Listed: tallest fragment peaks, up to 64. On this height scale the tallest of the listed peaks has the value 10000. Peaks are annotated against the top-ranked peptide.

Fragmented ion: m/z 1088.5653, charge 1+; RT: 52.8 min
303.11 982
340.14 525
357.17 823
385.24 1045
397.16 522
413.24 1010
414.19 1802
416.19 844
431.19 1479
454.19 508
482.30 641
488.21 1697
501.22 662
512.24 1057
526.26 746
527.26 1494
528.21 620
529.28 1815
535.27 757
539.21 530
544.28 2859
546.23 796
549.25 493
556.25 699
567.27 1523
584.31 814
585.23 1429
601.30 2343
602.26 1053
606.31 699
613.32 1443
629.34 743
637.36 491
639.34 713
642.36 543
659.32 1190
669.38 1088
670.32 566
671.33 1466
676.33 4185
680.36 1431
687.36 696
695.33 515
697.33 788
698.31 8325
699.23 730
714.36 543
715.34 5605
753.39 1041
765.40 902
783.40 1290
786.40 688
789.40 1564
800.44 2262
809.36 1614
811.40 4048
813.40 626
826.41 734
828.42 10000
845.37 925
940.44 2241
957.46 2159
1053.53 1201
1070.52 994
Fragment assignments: {"y6": 676.33, "y7": 789.40, "b4": 413.24, "b5": 544.28, "b6": 601.30, "b7": 715.34, "b8": 828.42, "b9": 957.46, "y6-NH3": 659.32, "b5-H2O": 526.26, "b7-H2O": 697.33, "b7-NH3": 698.31, "b8-NH3": 811.40, "b9-NH3": 940.44, "a4": 385.24, "a8": 800.44, "parent-H2O": 1070.52, "int MGN": 303.11, "int NIE": 357.17, "int IMGN": 416.19}
Ranked matches:
* GEIIMGNIEL | secure
Modified residues: none; Calculated mass: 1087.5583 Da; Error: -0.3 ppm; Matched intensity: 56%; Bonds covered: 7 of 9; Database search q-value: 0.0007; Residues whose order the peaks leave open: G1-I3

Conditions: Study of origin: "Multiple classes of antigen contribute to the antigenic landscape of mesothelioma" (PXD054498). The biological source of the sample is Homo sapiens. The sample: material: pleural effusion cells; clinical group: epithelioid malignant pleural mesothelioma; extract: HLA class I peptides (W6/32 immunoprecipitation). Undigested sample; no protease applied. Instrument: Bruker Daltonics timsTOF series.